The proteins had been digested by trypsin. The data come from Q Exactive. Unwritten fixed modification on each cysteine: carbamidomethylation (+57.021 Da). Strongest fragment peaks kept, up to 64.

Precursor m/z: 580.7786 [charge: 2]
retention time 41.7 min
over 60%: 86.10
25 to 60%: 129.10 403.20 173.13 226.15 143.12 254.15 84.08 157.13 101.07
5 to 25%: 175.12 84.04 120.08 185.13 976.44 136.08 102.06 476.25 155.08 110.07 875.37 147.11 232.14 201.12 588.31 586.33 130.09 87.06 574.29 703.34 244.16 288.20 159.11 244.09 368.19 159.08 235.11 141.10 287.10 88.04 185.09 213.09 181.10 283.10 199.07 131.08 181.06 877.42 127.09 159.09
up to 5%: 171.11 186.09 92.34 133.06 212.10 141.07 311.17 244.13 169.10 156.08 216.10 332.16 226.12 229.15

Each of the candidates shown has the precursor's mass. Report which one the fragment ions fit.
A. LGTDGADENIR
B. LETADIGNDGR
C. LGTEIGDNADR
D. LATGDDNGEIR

D, namely LATGDDNGEIR. Ion matches (b and y): 3 for A, 2 for B, 2 for C and 7 for D.

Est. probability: 99%
Fragment matches: {"84.04": "imm(E-H2O)", "86.10": "imm(L/I)", "87.06": "imm(N)", "88.04": "imm(D)", "102.06": "imm(E)", "157.13": "a2", "175.12": "y1", "185.13": "b2", "287.10": "int. DNG", "288.20": "y2", "588.31": "y5", "703.34": "y6", "875.37": "y8", "976.44": "y9"}